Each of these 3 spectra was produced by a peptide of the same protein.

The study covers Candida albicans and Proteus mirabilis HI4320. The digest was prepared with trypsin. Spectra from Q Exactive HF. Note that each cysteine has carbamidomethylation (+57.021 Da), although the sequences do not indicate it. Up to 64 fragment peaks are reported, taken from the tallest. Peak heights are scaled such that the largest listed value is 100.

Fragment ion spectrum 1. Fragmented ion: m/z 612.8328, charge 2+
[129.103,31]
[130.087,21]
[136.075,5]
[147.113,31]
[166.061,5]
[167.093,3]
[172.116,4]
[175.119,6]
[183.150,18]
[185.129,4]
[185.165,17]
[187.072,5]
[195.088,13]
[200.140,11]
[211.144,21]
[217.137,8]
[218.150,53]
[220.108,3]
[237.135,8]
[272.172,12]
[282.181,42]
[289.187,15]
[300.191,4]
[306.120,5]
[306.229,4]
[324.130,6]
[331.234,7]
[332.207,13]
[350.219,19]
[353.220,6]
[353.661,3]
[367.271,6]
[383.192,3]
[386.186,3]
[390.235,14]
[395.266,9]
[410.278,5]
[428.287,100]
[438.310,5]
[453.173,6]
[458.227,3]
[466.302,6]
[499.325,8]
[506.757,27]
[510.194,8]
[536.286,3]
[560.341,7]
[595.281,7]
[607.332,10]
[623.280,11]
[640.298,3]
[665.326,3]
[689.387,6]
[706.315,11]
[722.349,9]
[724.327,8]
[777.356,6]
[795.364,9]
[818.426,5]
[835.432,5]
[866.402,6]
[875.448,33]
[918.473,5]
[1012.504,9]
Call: LVHGEEGLTAAK (prob. 0.99)
Peak labels: 147.113 is y(1); 218.150 is y(2); 289.187 is y(3); 390.235 is y(4); 560.341 is y(6); 689.387 is y(7); 818.426 is y(8); 875.448 is y(9); 1012.504 is y(10); 506.757 is y(10)++; 350.219 is b(3); 536.286 is b(5); 665.326 is b(6); 722.349 is b(7); 835.432 is b(8); 129.103 is y(1)-H2O; 130.087 is y(1)-NH3; 200.140 is y(2)-H2O; 332.207 is b(3)-H2O; 918.473 is b(9)-H2O; 185.165 is a(2); 306.120 is internal HGE-H2O; 324.130 is internal HGE; 453.173 is internal HGEE

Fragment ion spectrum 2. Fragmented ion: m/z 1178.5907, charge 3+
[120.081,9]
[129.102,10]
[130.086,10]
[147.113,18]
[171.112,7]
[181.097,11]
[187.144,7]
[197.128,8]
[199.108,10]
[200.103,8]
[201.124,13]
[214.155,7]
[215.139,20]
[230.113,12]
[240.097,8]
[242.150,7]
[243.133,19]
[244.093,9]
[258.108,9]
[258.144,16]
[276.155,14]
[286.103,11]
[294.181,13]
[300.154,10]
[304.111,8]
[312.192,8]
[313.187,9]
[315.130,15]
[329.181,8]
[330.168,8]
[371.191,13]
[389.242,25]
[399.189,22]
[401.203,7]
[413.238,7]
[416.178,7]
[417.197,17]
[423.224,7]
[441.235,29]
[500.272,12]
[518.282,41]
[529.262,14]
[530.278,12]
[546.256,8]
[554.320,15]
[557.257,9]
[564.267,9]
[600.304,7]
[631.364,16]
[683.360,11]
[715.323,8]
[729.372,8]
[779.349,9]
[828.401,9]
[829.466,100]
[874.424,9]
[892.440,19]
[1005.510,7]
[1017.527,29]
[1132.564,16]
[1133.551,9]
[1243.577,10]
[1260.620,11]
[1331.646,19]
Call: ITDSLFSGAIADLTQADLEQLAQDGMPTIELEK (prob. 0.99)
Peak labels: 147.113 is y(1); 276.155 is y(2); 389.242 is y(3); 518.282 is y(4); 631.364 is y(5); 829.466 is y(7); 1017.527 is y(9); 1132.564 is y(10); 1260.620 is y(11); 1331.646 is y(12); 215.139 is b(2); 330.168 is b(3); 417.197 is b(4); 530.278 is b(5); 892.440 is b(9); 129.102 is y(1)-H2O; 130.086 is y(1)-NH3; 258.144 is y(2)-H2O; 500.272 is y(4)-H2O; 1243.577 is y(11)-NH3; 197.128 is b(2)-H2O; 399.189 is b(4)-H2O; 874.424 is b(9)-H2O; 187.144 is a(2); 171.112 is internal PT-CO; 181.097 is internal PT-H2O; 199.108 is internal PT; 200.103 is internal QA; 201.124 is internal SL; 214.155 is internal QL-CO; 230.113 is internal TQ; 240.097 is internal EQ-H2O; 242.150 is internal QL; 243.133 is internal LE; 244.093 is internal QD; 258.108 is internal EQ; 286.103 is internal TDS-H2O; 294.181 is internal PTI-H2O; 300.154 is internal IAD; 304.111 is internal TDS; 312.192 is internal PTI; 313.187 is internal QLA; 315.130 is internal QAD; 329.181 is internal SGAI; 371.191 is internal LEQ; 401.203 is internal ADLT; 413.238 is internal IADL; 416.178 is internal TQAD; 441.235 is internal PTIE; 554.320 is internal PTIEL; 683.360 is internal PTIELE; 120.081 is imm(F)

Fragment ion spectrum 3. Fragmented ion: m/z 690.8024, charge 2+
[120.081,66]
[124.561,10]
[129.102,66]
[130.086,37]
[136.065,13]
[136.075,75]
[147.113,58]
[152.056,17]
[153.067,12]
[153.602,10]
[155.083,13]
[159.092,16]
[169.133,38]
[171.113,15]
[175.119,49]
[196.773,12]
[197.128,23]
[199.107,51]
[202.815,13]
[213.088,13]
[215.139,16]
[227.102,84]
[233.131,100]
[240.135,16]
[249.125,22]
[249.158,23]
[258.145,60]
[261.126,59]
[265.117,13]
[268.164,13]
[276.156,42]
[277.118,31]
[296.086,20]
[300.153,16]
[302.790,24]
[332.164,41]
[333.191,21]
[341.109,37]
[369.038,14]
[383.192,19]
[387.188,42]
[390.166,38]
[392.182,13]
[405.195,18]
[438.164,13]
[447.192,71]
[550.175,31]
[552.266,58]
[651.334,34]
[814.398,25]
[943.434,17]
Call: [Gln->pyro-Glu]-QDNPEYVFEEK (prob. 0.99)
Peak labels: 147.113 is y(1); 276.156 is y(2); 405.195 is y(3); 552.266 is y(4); 651.334 is y(5); 814.398 is y(6); 943.434 is y(7); 341.109 is b(3); 438.164 is b(4); 129.102 is y(1)-H2O; 130.086 is y(1)-NH3; 258.145 is y(2)-H2O; 387.188 is y(3)-H2O; 550.175 is b(5)-NH3; 390.166 is internal PEY; 392.182 is internal EYV; 120.081 is imm(F); 136.075 is imm(Y)

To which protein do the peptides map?
Tyrosine--tRNA ligase (tyrS, B4EWL6, Proteus mirabilis).

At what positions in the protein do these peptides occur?
LVHGEEGLTAAK (314-325), ITDSLFSGAIADLTQADLEQLAQDGMPTIELEK (327-359), QDNPEYVFEEK (395-405).

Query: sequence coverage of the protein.
A total of 56 of 428 residues (13%).